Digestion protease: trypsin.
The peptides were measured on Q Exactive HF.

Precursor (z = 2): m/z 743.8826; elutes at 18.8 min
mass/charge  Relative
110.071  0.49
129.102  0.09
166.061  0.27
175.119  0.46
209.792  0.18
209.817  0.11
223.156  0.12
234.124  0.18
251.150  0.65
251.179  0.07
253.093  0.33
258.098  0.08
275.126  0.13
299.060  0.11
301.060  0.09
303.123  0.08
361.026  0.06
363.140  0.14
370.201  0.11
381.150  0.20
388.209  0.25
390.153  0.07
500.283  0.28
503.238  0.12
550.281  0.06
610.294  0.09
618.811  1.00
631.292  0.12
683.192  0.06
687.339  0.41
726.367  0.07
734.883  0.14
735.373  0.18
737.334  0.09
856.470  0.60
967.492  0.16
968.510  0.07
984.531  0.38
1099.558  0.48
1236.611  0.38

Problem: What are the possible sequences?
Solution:
1. IHHDQPMKPLDR, 99%

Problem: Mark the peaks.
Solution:
immonium H	110.071
y1	175.119
a2	223.156
b2	251.150
HD internal	253.093
HH internal	275.126
b3-H2O	370.201
HDQ internal	381.150
b3	388.209
HHD internal	390.153
y4	500.283
b4	503.238
y9++	550.281
y10-NH3++	610.294
y10++	618.811
b5	631.292
y11++	687.339
prec-H2O++	734.883
prec-NH3++	735.373
y7	856.470
y8	984.531
y9	1099.558
y10	1236.611

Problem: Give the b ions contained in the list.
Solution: b2, b3, b4 and b5.

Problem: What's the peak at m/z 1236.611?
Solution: Identity of m/z 1236.611: y10 - the last 10 residues (HDQPMKPLDR), charge 1+.

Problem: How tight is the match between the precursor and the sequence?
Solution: From the calculated m/z, 743.8828, an error of -0.3 ppm follows.

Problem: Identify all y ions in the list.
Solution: y1, y4, y7, y8, y9, y10 and y11.